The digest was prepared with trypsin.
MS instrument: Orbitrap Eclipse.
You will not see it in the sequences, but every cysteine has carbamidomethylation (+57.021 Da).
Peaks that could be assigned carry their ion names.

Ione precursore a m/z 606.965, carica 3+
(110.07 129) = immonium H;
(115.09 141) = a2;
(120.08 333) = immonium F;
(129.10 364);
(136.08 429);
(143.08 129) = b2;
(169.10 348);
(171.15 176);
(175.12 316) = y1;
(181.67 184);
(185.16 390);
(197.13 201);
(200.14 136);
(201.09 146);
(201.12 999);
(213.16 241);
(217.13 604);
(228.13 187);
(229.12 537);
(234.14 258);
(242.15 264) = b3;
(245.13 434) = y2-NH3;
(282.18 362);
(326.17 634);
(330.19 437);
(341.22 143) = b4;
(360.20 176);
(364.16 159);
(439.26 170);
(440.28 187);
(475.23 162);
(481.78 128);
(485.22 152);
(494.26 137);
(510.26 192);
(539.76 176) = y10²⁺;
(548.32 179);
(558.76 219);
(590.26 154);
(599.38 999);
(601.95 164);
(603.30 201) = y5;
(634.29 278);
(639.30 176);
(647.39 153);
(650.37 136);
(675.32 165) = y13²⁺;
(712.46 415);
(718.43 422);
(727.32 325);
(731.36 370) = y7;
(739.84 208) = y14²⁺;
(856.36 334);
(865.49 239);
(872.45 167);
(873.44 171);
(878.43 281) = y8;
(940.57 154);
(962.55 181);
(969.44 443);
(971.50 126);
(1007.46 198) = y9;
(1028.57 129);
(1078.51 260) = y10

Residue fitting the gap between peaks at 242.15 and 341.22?
A difference of 99.07 is observed; it matches valine (V), residue mass 99.07.

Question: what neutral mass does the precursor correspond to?
1817.873 Da, the result of (m/z minus 1.00728) times 3.

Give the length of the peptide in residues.
Peptide length = 18 residues.

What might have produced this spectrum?
AAVVEAAEAEFGAHGFSR
Certainty: near certain

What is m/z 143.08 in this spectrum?
m/z 143.08: b2, the first 2 residues (AA), charge 1+.

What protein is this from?
Probable transcriptional regulatory protein (Probably TetR/AcrR-family) (Rv0232, P96415), residues 15 to 32.

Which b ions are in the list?
b2, b3 and b4.